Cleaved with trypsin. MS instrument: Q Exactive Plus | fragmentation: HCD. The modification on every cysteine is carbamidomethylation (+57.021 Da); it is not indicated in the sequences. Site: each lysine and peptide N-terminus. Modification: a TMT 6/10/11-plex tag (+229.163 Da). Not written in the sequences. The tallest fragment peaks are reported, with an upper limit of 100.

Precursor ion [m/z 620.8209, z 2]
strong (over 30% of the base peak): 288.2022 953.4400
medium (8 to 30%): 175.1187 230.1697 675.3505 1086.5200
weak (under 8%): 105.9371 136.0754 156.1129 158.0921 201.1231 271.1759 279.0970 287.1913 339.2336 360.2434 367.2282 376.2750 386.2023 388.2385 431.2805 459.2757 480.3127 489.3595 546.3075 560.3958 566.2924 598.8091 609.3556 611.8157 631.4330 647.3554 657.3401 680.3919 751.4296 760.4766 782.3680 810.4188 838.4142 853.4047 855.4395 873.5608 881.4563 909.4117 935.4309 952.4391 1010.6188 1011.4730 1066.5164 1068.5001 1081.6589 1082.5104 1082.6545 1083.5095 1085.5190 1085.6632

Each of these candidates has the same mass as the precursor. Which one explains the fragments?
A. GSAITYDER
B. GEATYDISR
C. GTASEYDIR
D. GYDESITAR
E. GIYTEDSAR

Choice C (GTASEYDIR). Series b and y, matched ions: 3 for A, 3 for B, 13 for C, 3 for D and 3 for E.

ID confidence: 99%
Assignments:
175.12,y_1
288.20,y_2
566.29,y_4
782.37,y_6
853.40,y_7
287.19,b_1
388.24,b_2
459.28,b_3
546.31,b_4
675.35,b_5
838.41,b_6
953.44,b_7
1066.52,b_8
158.09,y_1-NH3
271.18,y_2-NH3
386.20,y_3-NH3
657.34,b_5-H2O
935.43,b_7-H2O
360.24,a_2
431.28,a_3
647.36,a_5
810.42,a_6
611.82,precursor-H2O^2
279.10,int(YD)
136.08,imm(Y)
230.17,tag ion